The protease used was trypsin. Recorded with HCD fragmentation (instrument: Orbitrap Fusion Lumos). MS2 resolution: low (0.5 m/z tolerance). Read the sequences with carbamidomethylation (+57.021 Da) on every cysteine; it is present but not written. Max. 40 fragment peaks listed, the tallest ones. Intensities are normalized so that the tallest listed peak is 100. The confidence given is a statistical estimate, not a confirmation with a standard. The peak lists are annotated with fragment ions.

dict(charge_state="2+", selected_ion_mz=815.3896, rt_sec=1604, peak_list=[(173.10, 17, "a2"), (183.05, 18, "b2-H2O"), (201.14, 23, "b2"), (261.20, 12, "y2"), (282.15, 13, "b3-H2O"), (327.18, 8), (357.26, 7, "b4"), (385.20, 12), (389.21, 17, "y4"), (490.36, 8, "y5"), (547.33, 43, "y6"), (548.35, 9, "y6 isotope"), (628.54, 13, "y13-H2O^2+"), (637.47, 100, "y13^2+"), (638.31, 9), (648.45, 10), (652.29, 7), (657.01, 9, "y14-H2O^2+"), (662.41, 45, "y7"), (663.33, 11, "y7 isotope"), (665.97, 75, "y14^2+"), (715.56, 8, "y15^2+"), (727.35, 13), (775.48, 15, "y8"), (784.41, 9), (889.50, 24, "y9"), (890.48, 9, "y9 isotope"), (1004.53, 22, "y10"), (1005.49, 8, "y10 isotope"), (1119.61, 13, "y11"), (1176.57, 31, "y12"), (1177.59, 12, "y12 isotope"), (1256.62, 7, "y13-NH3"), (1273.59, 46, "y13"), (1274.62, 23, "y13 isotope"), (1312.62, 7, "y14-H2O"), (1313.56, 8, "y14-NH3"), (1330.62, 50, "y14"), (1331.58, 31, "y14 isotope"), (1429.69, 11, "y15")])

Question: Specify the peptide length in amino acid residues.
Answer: It contains 17 residues.

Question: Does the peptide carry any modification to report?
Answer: No modifications to list.

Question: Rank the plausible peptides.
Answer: VTVGPGDDNIDGTGANK
Match confidence: secure

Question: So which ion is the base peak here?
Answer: The peak at m/z 637.47 belongs to y13^2+, i.e. the last 13 residues (PGDDNIDGTGANK), charge 2+.

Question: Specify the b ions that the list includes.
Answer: b2 and b4.